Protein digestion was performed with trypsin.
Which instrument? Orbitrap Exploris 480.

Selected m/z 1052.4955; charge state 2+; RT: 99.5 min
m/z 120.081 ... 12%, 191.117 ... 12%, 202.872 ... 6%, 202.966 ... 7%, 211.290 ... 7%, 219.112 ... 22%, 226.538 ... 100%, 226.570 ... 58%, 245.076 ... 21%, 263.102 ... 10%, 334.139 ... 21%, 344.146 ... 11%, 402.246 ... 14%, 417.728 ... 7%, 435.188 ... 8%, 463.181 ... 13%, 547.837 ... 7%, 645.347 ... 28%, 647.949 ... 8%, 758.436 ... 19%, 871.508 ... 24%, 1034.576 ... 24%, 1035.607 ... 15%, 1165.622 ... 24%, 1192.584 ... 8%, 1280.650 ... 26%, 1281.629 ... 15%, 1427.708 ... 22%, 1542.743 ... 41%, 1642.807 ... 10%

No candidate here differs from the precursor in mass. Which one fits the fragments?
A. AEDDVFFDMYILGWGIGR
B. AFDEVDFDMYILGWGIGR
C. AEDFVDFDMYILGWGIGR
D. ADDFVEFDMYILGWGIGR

B

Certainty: very high, 99%
Fragment assignments: 402.246 = y4, 645.347 = y6 +GW, 758.436 = y7 +L, 871.508 = y8 +I, 1034.576 = y9 +Y, 1165.622 = y10 +M, 1280.650 = y11 +D, 1427.708 = y12 +F, 1542.743 = y13 +D, 219.112 = b2 +AF, 334.139 = b3 +D, 463.181 = b4 +E, 191.117 = a2, 435.188 = a4, 245.076 = int. DE, 263.102 = int. FD, 344.146 = int. DEV, 120.081 = imm F